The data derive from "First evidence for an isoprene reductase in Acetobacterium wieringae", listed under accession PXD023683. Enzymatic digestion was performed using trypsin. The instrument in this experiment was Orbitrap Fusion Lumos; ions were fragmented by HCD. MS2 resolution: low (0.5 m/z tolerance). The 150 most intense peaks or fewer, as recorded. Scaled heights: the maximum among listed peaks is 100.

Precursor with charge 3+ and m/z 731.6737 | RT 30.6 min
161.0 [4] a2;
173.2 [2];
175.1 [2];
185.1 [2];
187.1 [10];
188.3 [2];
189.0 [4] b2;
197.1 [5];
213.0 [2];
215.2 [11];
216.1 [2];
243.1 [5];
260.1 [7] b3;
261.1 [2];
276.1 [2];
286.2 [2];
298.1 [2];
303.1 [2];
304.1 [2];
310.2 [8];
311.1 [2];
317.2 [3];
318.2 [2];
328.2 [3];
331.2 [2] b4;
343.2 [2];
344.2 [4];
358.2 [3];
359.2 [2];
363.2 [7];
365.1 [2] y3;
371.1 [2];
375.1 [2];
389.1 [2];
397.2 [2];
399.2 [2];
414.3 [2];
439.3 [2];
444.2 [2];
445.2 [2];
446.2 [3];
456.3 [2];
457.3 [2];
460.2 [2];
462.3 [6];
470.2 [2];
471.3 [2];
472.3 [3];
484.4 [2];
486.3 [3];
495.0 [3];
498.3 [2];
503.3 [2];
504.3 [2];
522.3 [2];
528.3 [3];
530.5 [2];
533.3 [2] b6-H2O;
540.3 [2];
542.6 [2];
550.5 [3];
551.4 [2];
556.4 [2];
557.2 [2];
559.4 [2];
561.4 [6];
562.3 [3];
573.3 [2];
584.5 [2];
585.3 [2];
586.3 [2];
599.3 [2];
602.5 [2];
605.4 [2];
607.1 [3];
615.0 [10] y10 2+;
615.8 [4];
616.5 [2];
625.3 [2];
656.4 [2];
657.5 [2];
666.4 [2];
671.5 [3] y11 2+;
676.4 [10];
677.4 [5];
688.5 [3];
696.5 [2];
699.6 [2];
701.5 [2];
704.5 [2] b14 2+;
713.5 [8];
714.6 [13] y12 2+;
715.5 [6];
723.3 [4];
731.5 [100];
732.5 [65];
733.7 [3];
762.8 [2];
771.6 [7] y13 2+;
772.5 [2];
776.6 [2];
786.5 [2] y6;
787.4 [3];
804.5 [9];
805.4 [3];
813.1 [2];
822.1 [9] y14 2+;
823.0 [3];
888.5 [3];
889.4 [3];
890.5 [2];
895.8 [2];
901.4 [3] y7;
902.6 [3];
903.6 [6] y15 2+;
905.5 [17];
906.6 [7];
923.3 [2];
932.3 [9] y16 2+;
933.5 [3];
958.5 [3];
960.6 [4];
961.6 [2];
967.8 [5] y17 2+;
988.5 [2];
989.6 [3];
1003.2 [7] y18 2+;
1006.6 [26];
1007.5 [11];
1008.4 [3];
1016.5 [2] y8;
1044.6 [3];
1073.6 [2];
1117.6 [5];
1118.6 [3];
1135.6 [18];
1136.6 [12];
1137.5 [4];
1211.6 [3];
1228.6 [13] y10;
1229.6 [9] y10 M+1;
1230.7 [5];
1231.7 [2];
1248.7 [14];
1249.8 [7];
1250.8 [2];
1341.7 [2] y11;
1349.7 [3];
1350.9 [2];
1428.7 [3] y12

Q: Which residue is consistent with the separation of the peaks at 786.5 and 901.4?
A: Gap: 114.9 | Match: aspartate (D) | Residue mass: 115.0

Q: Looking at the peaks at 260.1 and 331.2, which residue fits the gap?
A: The distance between the peaks is 71.1, which fits the residue mass of alanine (A), 71.0.

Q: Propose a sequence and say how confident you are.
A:
#1 GMAAGYTLSLPDDDRQHMSK [99%]

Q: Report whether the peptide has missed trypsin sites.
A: The number of missed sites is 1: after R15.

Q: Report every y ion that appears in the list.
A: y3, y6, y7, y8, y10, y11, y12, y13, y14, y15, y16, y17 and y18.